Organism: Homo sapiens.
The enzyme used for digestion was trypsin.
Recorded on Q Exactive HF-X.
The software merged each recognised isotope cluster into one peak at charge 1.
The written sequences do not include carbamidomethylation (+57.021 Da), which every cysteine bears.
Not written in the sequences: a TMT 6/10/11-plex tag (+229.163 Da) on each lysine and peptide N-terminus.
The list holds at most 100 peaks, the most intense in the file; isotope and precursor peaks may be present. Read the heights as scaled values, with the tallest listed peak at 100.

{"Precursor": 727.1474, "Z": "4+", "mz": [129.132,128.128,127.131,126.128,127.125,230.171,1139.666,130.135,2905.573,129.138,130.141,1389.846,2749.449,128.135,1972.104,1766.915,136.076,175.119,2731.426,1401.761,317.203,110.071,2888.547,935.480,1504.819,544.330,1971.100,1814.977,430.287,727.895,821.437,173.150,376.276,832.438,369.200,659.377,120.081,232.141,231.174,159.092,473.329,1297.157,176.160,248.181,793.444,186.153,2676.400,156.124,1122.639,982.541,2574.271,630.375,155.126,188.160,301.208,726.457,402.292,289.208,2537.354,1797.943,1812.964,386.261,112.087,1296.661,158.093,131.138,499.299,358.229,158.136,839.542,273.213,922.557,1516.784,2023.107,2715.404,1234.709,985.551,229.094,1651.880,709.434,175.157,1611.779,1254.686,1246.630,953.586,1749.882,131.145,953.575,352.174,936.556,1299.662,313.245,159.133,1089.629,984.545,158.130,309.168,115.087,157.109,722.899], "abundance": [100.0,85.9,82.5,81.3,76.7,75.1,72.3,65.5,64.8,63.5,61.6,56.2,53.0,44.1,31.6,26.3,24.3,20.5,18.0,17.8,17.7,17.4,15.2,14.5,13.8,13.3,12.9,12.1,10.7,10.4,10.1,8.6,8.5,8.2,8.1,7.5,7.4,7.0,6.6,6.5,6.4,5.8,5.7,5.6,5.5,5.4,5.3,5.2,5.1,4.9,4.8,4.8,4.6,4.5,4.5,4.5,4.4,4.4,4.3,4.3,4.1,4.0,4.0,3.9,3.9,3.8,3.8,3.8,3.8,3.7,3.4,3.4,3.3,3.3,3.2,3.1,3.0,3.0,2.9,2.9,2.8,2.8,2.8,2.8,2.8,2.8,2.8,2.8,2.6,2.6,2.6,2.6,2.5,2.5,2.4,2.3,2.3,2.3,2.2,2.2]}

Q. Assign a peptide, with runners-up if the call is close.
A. SINNYNPKDFDWNLKHGR
Match confidence: secure

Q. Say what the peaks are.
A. y1 = 175.119; y2 = 232.141; y3 = 369.200; y5 = 839.542; y6 = 953.586; y7 = 1139.666; y8 = 1254.686; y9 = 1401.761; y10 = 1516.784; y12 = 1971.100; b1 = 317.203; b2 = 430.287; b3 = 544.330; b5 = 821.437; b6 = 935.480; b9 = 1504.819; b10 = 1651.880; b11 = 1766.915; y1-H2O = 157.109; y1-NH3 = 158.093; y3-NH3 = 352.174; y4-NH3 = 709.434; y6-NH3 = 936.556; y7-NH3 = 1122.639; b11-NH3 = 1749.882; a1 = 289.208; a2 = 402.292; a5 = 793.444; prec-NH3^4 = 722.899; prec = 2905.573; int(NN) = 229.094; int(PKDFD) = 832.438; imm H = 110.071; imm R-NH3 = 112.087; imm F = 120.081; imm Y = 136.076; imm W = 159.092; intact tag = 230.171; reporter = 126.128; reporter = 127.125; reporter = 127.131; reporter = 128.128; reporter = 128.135; reporter = 129.132; reporter = 129.138; reporter = 130.135; reporter = 130.141; reporter = 131.138; reporter = 131.145; intact tag iso1 = 231.174

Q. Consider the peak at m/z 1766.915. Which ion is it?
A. m/z 1766.915: b11, the first 11 residues (SINNYNPKDFD), charge 1+.

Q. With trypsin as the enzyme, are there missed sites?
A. 2, after K8 and K15.

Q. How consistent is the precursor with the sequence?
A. m/z (calc) = 727.1474; error = +0.1 ppm.